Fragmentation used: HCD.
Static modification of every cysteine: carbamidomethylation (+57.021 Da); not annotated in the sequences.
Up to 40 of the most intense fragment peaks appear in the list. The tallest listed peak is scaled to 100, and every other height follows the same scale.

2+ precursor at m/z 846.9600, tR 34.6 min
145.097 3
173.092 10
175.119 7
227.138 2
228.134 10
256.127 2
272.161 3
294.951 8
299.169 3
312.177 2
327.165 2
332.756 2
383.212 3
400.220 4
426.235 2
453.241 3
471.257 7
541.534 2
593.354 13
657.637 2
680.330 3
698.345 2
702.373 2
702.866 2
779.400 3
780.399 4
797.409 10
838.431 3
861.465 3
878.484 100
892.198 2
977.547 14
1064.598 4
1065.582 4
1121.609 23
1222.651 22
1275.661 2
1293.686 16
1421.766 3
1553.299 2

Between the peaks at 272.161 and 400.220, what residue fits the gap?
Between the peaks lies a gap of 128.059, matching glutamine (Q), for which the residue mass is 128.059.

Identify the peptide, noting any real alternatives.
TAVQATGSVPSTPIAHR (near certain, 99%)

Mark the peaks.
878.484 [y8], 1121.609 [y11], 1222.651 [y12], 1293.686 [y13], 977.547 [y9], 593.354 [y5], 228.134 [int. VQ], 797.409 [b9-H2O], 173.092 [b2], 471.257 [b5], 175.119 [y1], 400.220 [b4], 1064.598 [y10], 453.241 [b5-H2O], 272.161 [b3], 383.212 [y3], 1421.766 [y14], 145.097 [a2], 838.431 [parent-NH3^2], 861.465 [y8-NH3], 702.866 [y14-NH3^2], 698.345 [b8-H2O], 1275.661 [y13-H2O], 702.373 [y14-H2O^2], 312.177 [y2]

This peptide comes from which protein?
Nuclear distribution protein nudE homolog 1 (NDE1, Q9NXR1), residues 204 to 220.

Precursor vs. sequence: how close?
Computed m/z 846.9550, giving +5.9 ppm error.